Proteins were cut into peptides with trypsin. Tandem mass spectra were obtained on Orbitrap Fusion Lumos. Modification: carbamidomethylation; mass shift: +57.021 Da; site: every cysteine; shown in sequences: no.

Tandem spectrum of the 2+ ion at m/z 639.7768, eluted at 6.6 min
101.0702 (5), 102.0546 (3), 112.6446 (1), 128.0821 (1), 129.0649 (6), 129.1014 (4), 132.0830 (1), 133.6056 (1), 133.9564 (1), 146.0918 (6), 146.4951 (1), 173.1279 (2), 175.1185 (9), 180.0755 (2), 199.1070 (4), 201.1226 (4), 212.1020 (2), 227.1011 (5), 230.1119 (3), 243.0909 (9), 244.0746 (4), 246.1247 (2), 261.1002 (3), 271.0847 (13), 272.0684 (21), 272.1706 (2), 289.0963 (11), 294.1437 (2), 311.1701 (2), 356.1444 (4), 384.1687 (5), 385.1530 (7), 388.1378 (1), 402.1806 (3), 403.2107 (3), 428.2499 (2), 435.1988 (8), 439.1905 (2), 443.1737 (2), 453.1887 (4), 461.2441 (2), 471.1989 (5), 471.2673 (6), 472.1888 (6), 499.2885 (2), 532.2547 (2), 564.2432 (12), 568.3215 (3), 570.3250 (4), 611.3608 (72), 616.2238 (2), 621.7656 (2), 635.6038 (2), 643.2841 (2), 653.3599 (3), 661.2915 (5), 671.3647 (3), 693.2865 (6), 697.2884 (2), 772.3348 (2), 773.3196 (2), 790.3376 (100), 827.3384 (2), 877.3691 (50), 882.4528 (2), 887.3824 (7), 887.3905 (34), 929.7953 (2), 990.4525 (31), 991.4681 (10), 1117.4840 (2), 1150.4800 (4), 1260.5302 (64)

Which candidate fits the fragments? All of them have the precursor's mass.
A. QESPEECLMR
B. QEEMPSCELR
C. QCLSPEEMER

The answer is QCLSPEEMER, option C. Matches among the b and y ions: 2 for A, 2 for B and 11 for C.

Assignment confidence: 0.99
What each peak is: y1+ +R 175.12; y3+ +ME 435.20; y4+ +E 564.24; y5+ +E 693.29; y6+ +P 790.34; y7+ +S 877.37; y7++ 439.19; y8+ +L 990.45; y9+ +C 1150.48; b2+ +QC 289.10; b3+ +L 402.18; y6-H2O+ 772.33; y6-NH3+ 773.32; b2-H2O+ 271.08; b2-NH3+ 272.07; b3-H2O+ 384.17; b3-NH3+ 385.15; b4-H2O+ 471.20; b4-NH3+ 472.19; b6-H2O+ 697.29; a1+ 101.07; a2+ 261.10; internal LS-CO 173.13; internal PE-CO 199.11; internal LS 201.12; internal PE 227.10; internal PEE 356.14; internal SPEE 443.17; internal PEEME 616.22; imm. E 102.05